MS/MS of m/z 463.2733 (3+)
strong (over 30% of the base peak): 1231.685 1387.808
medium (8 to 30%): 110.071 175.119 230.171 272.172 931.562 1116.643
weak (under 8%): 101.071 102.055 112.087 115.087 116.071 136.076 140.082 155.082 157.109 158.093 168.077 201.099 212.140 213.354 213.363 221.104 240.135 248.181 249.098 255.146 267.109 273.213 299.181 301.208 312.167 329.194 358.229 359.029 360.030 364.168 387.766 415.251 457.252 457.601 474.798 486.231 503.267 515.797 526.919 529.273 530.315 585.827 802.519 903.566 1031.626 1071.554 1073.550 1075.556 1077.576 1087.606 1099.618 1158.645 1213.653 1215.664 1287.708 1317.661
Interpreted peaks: 175.119 is y1; 272.172 is y2; 329.194 is y3; 457.252 is y4; 515.797 is y7(2+); 1087.606 is y8; 301.208 is b1; 358.229 is b2; 802.519 is b4; 931.562 is b5; 530.315 is b6(2+); 1116.643 is b7; 157.109 is y1-H2O; 158.093 is y1-NH3; 255.146 is y2-NH3; 312.167 is y3-NH3; 1099.618 is b7-NH3; 273.213 is a1; 903.566 is a5; 457.601 is precursor-NH3(3+); 1387.808 is precursor; 101.071 is imm(Q); 102.055 is imm(E); 112.087 is imm(R-NH3); 230.171 is cleaved tag
Ranking:
* [TMT6plex]-AGSK[TMT6plex]EQGPR (confident)
Modified residues: a TMT 6/10/11-plex tag on the N-terminus and a TMT 6/10/11-plex tag on K4
Monoisotopic mass: 1386.7985 Da
Error: -0.3 ppm
Matched intensity: 53%
Cleavages seen: 7 of 8
Measured neutral mass: 1386.798 Da
Stretches of unproven order: S3-K4

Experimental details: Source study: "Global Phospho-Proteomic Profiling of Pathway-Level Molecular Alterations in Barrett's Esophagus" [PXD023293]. The sample under study is from Homo sapiens. The proteins were cleaved with trypsin. Source instrument: Q Exactive HF-X. Processing: isotope clusters collapsed and converted to charge 1; other peaks left as measured.